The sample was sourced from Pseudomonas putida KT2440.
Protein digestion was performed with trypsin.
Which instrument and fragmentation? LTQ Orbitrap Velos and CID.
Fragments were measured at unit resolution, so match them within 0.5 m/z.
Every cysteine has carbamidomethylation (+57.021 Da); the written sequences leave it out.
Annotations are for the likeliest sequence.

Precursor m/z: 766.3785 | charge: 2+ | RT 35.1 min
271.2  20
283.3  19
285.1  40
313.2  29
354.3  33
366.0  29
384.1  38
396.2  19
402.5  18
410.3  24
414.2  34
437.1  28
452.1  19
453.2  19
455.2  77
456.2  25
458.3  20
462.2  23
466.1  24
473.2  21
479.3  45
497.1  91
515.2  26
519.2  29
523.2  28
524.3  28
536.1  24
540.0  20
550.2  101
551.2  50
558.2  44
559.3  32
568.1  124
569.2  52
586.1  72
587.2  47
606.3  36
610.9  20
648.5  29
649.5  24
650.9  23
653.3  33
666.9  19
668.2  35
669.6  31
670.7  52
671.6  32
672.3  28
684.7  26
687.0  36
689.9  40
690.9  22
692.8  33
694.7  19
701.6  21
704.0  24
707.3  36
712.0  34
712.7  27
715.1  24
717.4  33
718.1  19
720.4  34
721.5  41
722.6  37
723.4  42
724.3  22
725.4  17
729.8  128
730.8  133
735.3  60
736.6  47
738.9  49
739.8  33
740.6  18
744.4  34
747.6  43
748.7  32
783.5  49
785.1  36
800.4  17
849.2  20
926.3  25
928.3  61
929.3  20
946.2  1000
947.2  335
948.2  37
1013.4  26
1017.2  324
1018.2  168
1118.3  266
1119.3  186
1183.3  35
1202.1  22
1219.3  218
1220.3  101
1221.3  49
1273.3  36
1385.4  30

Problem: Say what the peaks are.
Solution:
mz,ion
519.2,y(5)
735.3,y(7)
849.2,y(8)
946.2,y(9)
1017.2,y(10)
1118.3,y(11)
1219.3,y(12)
730.8,y(15)^2
515.2,b(6)
586.1,b(7)
926.3,b(10)
1013.4,b(11)
928.3,y(9)-H2O
497.1,b(6)-H2O
568.1,b(7)-H2O
558.2,a(7)
569.2,b(7)-H2O M+1
947.2,y(9) M+1
1018.2,y(10) M+1
1119.3,y(11) M+1
1220.3,y(12) M+1

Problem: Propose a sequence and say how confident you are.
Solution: AGAITTAPNESSGDLK
ID confidence: 99%